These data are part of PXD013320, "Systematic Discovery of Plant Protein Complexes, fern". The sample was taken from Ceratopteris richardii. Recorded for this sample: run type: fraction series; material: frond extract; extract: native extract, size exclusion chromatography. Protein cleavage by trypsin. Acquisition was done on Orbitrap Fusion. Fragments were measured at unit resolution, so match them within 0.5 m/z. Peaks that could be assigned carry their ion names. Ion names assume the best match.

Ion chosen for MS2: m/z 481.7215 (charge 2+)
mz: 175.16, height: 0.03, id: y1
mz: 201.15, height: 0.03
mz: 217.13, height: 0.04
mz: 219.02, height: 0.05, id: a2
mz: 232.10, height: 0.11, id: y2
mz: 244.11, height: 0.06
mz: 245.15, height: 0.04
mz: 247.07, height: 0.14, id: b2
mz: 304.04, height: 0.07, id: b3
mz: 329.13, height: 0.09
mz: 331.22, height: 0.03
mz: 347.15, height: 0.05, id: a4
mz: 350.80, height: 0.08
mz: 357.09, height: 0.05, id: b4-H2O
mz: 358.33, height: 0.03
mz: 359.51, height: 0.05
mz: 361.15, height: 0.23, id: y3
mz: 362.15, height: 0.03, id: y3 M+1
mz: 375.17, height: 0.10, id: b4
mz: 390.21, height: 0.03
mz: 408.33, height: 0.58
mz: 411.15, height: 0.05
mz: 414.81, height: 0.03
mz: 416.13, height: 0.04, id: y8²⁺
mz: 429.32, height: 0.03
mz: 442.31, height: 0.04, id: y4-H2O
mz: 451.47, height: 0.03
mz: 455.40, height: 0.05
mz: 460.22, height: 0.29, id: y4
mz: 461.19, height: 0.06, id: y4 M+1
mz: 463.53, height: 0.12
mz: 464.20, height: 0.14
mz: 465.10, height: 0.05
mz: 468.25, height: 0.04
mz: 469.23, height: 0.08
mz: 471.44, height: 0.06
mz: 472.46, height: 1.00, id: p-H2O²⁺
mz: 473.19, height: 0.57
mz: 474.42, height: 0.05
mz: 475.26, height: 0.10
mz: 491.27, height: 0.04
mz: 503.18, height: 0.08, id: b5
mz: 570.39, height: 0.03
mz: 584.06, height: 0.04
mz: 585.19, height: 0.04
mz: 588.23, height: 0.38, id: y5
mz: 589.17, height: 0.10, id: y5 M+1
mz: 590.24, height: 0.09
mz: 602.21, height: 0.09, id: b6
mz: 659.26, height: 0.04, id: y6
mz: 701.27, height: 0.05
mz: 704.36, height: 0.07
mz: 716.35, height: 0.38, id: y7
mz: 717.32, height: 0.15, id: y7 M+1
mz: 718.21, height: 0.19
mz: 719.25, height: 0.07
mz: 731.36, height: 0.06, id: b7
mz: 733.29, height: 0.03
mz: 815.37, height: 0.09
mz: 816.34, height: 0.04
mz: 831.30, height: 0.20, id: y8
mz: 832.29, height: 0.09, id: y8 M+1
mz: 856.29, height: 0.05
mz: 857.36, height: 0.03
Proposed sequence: MDGAQVEGR (confidence 0.99)
Calculated mass: 961.4287 Da; Mass error: -0.3 ppm; Bond coverage: 8 of 8; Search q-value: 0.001; Organism: Ceratopteris richardii; Measured neutral mass: 961.428 Da; Stretches of unproven order: none